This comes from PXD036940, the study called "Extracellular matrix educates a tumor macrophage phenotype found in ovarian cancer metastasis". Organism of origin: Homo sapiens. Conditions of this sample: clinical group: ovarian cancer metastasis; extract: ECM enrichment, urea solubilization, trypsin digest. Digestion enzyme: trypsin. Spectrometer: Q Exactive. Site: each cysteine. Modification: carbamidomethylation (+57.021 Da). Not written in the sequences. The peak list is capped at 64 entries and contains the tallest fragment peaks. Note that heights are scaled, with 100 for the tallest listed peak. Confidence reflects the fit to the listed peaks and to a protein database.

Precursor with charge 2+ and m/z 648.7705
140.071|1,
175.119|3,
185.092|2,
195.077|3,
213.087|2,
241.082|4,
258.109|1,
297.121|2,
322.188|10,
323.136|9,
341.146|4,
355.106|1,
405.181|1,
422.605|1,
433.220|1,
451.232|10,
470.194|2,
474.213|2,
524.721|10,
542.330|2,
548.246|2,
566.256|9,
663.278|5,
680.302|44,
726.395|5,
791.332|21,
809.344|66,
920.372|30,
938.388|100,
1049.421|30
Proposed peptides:
  ETQEENDEFR	99%
Mods: none | Chemical formula: C52H77N15O24 | Calculated monoisotopic mass: 1295.5266 Da | Matched intensity: 91% | Cleavages seen: 7 of 9 | Protein: Cingulin (CGN, Q9P2M7) | Species: Homo sapiens | Order taken from the database: E1-Q3
Ions assigned:
140.071|1 n/a,
175.119|3 y1+,
185.092|2 n/a,
195.077|3 n/a,
213.087|2 b2-H2O+,
241.082|4 n/a,
258.109|1 internal-QE,
297.121|2 n/a,
322.188|10 y2+,
323.136|9 n/a,
341.146|4 b3-H2O+,
355.106|1 n/a,
405.181|1 n/a,
422.605|1 n/a,
433.220|1 y3-H2O+,
451.232|10 y3+,
470.194|2 b4-H2O+,
474.213|2 n/a,
524.721|10 y8-H2O++,
542.330|2 n/a,
548.246|2 y4-H2O+,
566.256|9 y4+,
663.278|5 y5-NH3+,
680.302|44 y5+,
726.395|5 n/a,
791.332|21 y6-H2O+,
809.344|66 y6+,
920.372|30 y7-H2O+,
938.388|100 y7+,
1049.421|30 y8-NH3+